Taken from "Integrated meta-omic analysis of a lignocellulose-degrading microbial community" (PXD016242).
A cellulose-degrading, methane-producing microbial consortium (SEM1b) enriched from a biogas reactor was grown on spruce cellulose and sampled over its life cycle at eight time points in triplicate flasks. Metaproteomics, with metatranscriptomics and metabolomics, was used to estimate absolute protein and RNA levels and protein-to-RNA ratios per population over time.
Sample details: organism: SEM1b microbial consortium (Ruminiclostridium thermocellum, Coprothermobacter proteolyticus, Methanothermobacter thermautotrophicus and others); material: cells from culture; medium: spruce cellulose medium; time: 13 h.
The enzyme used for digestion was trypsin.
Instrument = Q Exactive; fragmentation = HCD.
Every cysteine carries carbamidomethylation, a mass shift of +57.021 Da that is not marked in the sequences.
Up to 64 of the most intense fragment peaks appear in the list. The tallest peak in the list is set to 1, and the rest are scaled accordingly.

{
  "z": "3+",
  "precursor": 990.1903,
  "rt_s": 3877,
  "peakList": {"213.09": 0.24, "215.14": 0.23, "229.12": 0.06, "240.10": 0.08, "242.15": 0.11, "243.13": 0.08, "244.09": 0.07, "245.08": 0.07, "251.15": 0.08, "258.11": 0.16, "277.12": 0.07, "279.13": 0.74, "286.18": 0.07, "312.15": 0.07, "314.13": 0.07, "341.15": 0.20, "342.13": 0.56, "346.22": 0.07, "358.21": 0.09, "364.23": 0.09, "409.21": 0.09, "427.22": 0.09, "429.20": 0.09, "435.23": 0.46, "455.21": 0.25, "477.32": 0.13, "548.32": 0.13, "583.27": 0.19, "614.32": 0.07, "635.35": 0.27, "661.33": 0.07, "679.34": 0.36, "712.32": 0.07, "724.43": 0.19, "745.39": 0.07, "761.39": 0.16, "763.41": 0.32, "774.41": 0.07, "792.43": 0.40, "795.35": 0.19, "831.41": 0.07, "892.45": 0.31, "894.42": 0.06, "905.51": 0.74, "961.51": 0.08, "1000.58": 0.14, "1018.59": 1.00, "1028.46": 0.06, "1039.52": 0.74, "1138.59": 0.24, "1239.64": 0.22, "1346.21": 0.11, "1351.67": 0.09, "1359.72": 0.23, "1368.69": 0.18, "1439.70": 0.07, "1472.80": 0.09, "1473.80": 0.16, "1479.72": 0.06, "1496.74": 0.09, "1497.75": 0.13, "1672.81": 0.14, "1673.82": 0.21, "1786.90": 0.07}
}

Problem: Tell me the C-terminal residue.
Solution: Tyrosine (Y).

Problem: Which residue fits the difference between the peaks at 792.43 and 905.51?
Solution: For a gap of 113.08, the match is leucine or isoleucine (L/I), with residue mass 113.08.

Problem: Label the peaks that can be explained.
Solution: 213.09 [internal-PD] | 215.14 [internal-EI-28] | 229.12 [internal-DI] | 240.10 [internal-QE-18] | 242.15 [internal-IQ] | 243.13 [internal-EI] | 245.08 [internal-DE] | 251.15 [internal-IH] | 258.11 [internal-QE] | 277.12 [internal-FE] | 279.13 [y2] | 342.13 [internal-PDE] | 364.23 [internal-IIH] | 429.20 [b4] | 435.23 [y3] | 455.21 [internal-IPDE] | 477.32 [internal-IIHI] | 548.32 [y4] | 583.27 [internal-PDEIQ] | 635.35 [y5] | 661.33 [b6-18] | 679.34 [b6] | 712.32 [internal-PDEIQE] | 763.41 [y6] | 774.41 [b7-18] | 792.43 [b7] | 892.45 [y7] | 905.51 [b8] | 1000.58 [b9-18] | 1018.59 [b9] | 1039.52 [y8] | 1138.59 [y9] | 1239.64 [y10] | 1359.72 [b12] | 1368.69 [y11] | 1472.80 [b13] | 1473.80 [b13 iso1] | 1479.72 [y12-17] | 1496.74 [y12] | 1497.75 [y12 iso1]

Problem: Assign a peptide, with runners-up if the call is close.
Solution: EADIIHILIPDEIQETVFEQSIRPY
Match probability: 0.90